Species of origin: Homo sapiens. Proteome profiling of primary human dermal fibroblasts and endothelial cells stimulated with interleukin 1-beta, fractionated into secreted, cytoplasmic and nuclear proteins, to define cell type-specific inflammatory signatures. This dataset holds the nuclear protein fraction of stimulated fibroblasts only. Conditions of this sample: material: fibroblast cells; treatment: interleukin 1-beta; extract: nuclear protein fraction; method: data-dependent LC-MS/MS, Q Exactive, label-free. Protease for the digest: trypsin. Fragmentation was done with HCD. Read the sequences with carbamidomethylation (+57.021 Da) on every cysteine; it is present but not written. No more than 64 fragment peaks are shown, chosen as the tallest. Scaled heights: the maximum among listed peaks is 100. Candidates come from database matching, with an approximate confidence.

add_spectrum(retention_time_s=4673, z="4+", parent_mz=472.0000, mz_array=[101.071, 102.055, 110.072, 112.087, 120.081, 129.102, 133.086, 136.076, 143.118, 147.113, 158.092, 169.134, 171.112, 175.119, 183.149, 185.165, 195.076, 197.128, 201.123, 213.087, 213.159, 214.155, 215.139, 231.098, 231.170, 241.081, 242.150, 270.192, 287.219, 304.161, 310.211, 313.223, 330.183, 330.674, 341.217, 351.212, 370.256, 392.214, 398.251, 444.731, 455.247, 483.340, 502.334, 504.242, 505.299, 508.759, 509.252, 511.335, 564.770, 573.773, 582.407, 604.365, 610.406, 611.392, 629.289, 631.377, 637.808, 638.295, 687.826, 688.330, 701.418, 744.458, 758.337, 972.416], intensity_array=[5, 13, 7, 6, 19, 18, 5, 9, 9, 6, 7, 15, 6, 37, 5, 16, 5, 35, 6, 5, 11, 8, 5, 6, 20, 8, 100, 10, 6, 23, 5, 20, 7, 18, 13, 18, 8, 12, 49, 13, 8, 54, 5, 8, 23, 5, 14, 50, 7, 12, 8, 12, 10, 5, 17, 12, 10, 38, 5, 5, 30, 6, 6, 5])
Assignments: [(101.071, "Q immonium"), (102.055, "E immonium"), (112.087, "R-NH3 immonium"), (158.092, "y1-NH3"), (175.119, "y1"), (270.192, "b2"), (304.161, "y2"), (330.674, "y5 2+"), (341.217, "int QLV"), (370.256, "a3"), (398.251, "b3"), (444.731, "y7 2+"), (483.340, "a4"), (504.242, "y4"), (509.252, "y8 2+"), (511.335, "b4"), (564.770, "y9-H2O 2+"), (573.773, "y9 2+"), (582.407, "a5"), (610.406, "b5"), (629.289, "y10-H2O 2+"), (638.295, "y10 2+"), (687.826, "y11 2+"), (688.330, "y11 2+ isotope"), (758.337, "y6-NH3")]
Suggested sequence: RIQLVEEELDRAQ[Deamidated]ER
Estimated probability: 99%
Not ruled out: n/a
Modifications: deamidation on Q13; Formula: C78H133N25O29; Theoretical neutral mass: 1883.9701 Da; Mass error: +0.4 ppm; Explained intensity: 46%; Residues whose order the peaks leave open: R1-I2, L9-D10, A12-Q13